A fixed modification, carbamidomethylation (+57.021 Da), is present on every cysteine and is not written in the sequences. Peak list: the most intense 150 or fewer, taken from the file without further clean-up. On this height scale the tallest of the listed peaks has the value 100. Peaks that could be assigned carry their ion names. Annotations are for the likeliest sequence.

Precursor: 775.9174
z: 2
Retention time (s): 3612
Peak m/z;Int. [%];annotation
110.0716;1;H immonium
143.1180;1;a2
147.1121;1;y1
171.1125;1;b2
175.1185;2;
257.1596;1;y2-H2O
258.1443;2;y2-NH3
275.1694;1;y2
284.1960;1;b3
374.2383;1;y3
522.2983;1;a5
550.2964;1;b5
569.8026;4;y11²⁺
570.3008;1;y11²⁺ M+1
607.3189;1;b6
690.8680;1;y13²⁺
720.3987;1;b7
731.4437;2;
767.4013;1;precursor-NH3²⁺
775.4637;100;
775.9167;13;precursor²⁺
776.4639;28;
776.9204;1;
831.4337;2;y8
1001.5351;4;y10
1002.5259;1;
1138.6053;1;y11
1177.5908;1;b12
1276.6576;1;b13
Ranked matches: {"AVLEHGITGNGQVQK": "99%"}
PTMs: none; Share of listed intensity explained: 24%; Cleavages seen: 9 of 14; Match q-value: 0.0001; Protein's organism: Pseudomonas putida; Measured neutral mass: 1549.820 Da; Order not shown by the fragments: A1-V2, T8-Q12

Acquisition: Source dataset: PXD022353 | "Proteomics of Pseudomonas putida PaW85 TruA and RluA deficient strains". This one is from Pseudomonas putida KT2440. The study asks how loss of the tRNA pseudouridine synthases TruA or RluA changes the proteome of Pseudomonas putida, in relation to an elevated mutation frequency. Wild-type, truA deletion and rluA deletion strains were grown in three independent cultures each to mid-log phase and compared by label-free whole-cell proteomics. Cleavage enzyme: trypsin. Instrument | LTQ Orbitrap XL.